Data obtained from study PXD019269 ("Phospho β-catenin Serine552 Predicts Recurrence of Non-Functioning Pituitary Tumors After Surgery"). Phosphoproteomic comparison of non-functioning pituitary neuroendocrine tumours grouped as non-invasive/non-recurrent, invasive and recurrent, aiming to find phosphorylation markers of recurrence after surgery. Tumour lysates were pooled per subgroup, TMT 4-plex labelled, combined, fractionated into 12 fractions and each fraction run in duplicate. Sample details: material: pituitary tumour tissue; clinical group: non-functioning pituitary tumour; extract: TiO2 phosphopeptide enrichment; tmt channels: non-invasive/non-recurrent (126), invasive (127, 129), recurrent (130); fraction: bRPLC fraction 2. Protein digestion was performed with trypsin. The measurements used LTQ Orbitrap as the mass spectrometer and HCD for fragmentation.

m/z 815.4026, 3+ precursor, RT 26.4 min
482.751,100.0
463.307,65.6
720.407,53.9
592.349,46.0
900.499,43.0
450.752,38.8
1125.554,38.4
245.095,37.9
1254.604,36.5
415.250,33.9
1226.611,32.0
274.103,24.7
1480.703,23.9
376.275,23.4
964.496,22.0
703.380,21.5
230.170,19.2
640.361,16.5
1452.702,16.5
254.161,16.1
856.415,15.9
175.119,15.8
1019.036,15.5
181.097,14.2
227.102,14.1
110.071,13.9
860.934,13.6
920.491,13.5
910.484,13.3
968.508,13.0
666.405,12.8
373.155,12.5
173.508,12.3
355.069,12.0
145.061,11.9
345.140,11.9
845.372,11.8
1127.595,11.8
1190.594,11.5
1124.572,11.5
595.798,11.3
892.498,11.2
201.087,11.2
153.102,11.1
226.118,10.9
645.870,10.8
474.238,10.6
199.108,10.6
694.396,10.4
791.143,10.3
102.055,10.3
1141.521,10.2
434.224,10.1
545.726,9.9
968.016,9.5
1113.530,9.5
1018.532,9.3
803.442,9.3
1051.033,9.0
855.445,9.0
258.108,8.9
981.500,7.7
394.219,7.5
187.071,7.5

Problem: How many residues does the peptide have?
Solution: Number of residues: 21.

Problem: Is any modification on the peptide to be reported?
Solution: Yes, specifically oxidation on M17 and a TMT 6/10/11-plex tag on K21.

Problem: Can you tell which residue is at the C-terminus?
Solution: Lysine, i.e. K.

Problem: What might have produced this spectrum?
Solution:
1. SGEATDGARPQALPEPM[Oxidation]QESK[TMT6plex] (90%)
2. SGEATDGARPQALPEP[Oxidation]MQESK[TMT6plex] (10%)
The doubt is over which residue is modified.

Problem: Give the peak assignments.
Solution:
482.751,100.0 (y6^2)
463.307,65.6 (y2)
720.407,53.9 (y4)
592.349,46.0 (y3)
900.499,43.0 (y6-CH4SO)
450.752,38.8 (y6-CH4SO^2)
1125.554,38.4 (?)
245.095,37.9 (int PM[Oxidation])
1254.604,36.5 (b13)
415.250,33.9 (?)
1226.611,32.0 (a13)
274.103,24.7 (b3)
1480.703,23.9 (b15)
376.275,23.4 (y1)
964.496,22.0 (y6)
703.380,21.5 (y4-NH3)
230.170,19.2 (cleaved tag)
640.361,16.5 (?)
1452.702,16.5 (a15)
254.161,16.1 (int RP)
856.415,15.9 (?)
175.119,15.8 (?)
1019.036,15.5 (?)
181.097,14.2 (?)
227.102,14.1 (int PE)
110.071,13.9 (?)
860.934,13.6 (?)
920.491,13.5 (?)
910.484,13.3 (?)
968.508,13.0 (?)
666.405,12.8 (?)
373.155,12.5 (int PM[Oxidation]Q)
173.508,12.3 (?)
355.069,12.0 (?)
145.061,11.9 (b2)
345.140,11.9 (b4)
845.372,11.8 (b9)
1127.595,11.8 (?)
1190.594,11.5 (y8)
1124.572,11.5 (?)
595.798,11.3 (y8^2)
892.498,11.2 (?)
201.087,11.2 (int EA)
153.102,11.1 (?)
226.118,10.9 (int PQ)
645.870,10.8 (?)
474.238,10.6 (y6-NH3^2)
199.108,10.6 (int PE-CO)
694.396,10.4 (?)
791.143,10.3 (?)
102.055,10.3 (immonium E)
1141.521,10.2 (b12)
434.224,10.1 (y5^2)
545.726,9.9 (?)
968.016,9.5 (?)
1113.530,9.5 (a12)
1018.532,9.3 (?)
803.442,9.3 (y5-CH4SO)
1051.033,9.0 (?)
855.445,9.0 (?)
258.108,8.9 (int QE)
981.500,7.7 (?)
394.219,7.5 (?)
187.071,7.5 (int GE)

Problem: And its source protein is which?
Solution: Chromogranin-A (CHGA, P10645), residues 142 to 162.

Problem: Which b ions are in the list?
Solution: b2, b3, b4, b9, b12, b13 and b15.